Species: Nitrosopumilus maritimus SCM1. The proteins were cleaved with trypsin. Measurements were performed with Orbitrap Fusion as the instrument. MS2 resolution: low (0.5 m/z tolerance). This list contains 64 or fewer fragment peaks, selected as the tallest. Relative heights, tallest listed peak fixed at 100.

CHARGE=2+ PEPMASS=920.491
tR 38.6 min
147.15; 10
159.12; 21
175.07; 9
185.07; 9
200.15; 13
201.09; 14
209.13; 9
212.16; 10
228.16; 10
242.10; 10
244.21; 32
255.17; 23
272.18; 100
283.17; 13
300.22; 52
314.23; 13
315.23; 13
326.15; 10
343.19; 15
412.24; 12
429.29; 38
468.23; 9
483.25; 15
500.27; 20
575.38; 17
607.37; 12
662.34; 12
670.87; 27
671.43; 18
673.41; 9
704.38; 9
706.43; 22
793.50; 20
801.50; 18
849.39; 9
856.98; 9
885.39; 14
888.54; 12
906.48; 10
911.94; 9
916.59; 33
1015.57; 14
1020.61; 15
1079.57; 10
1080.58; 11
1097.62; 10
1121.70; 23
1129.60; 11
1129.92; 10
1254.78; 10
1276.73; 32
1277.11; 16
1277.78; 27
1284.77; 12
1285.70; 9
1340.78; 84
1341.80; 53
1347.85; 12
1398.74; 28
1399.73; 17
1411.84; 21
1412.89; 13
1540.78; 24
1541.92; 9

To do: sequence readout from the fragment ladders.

Charge 2+ and m/z 920.491 put the neutral mass of the precursor at 1838.967 Da.

y ions: C-terminus first, starting mass water plus a proton (19.018):
y1 147.15: +128.13 = K/Q
y2 244.21: +97.06 = P
y3 315.23: +71.02 = A
y5 575.38: +260.15 = tentatively E + M, or F + L/I, or L/I + M(+15.99), or P + Y, order unknown
y7 801.50: +226.12 = tentatively E + P, or L/I + L/I, order unknown
y8 916.59: +115.09 = D
y9 1015.57: +98.98 = V
y10 1129.60: +114.03 = N
y12 1340.78: +211.18 = tentatively N + P, order unknown
y13 1411.84: +71.06 = A
y14 1540.78: +128.94 = E
The last y ion falls 299.19 short of MH+, which corresponds to tentatively L/I + W, order unknown

Here is the b series, read from the N-terminus and starting from a proton (1.007):
b2 300.22: +299.21 = tentatively L/I + W, order unknown
b3 429.29: +129.07 = E
b4 500.27: +70.98 = A

These singly charged ions give only part of the sequence: [299.21]EA[211.18]NVD[226.12][260.15]AP(K/Q).

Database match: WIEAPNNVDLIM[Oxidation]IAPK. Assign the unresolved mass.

299.21 = WI (calculated 299.163)
211.18 = PN (calculated 211.096)
226.12 = LI (calculated 226.168)
260.15 = M[Oxidation]I (calculated 260.119)
Peptide mass: 1838.960 Da (calculated).

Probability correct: 0.99
Fragment matches: y1 = 147.15, y2 = 244.21, a2 = 272.18, b2 = 300.22, y3 = 315.23, b3 = 429.29, b4 = 500.27, y5 = 575.38, y12^2+ = 670.87, y13^2+ = 706.43, y7 = 801.50, b8-H2O = 906.48, y8 = 916.59, y9 = 1015.57, y10 = 1129.60, y12 = 1340.78, y12 iso1 = 1341.80, y13 = 1411.84, y13 iso1 = 1412.89, y14 = 1540.78, y14 iso1 = 1541.92